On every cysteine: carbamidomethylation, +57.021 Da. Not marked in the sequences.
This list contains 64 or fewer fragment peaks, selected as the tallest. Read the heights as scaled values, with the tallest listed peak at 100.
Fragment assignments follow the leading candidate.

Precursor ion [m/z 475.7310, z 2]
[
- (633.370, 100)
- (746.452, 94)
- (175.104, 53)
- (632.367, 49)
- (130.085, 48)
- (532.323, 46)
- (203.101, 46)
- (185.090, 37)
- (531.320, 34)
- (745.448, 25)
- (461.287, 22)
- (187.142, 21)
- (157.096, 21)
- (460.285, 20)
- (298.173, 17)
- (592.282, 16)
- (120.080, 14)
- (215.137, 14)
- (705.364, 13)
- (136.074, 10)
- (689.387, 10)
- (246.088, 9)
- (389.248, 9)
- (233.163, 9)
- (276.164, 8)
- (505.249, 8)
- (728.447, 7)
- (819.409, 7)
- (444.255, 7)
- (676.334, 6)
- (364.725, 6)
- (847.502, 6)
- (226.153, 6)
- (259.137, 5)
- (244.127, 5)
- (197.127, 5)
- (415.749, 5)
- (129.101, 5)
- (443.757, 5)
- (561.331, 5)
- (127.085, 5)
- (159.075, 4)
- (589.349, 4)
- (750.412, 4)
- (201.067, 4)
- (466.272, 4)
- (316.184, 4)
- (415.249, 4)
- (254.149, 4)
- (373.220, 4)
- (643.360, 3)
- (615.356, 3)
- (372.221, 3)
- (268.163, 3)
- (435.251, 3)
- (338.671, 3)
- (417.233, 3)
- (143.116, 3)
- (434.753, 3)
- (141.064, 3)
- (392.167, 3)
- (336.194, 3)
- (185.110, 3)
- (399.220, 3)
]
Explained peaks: 246.088 b2, 392.167 y3, 505.249 y4, 592.282 y5, 705.364 y6, 819.409 y7
ID: MNLSICGR (prob. 0.90)
PTMs: only the fixed ones
Elemental formula: C37H67N13O12S2
Calculated monoisotopic mass: 949.4474 Da
Precursor error: +0.1 ppm
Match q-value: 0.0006
Neutral mass: 949.447 Da
Residues whose order the peaks leave open: C6-R8
Further peaks fit a co-eluting peptide: TTLTAALTR/2 at m/z 474.28, with 203.101 b2, 276.164 y2, 316.184 b3, 389.248 y3, 417.233 b4, 460.285 y4, 531.320 y5, 632.367 y6, 745.448 y7

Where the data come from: Protease used: trypsin. Acquired on Orbitrap Exploris 480 with HCD.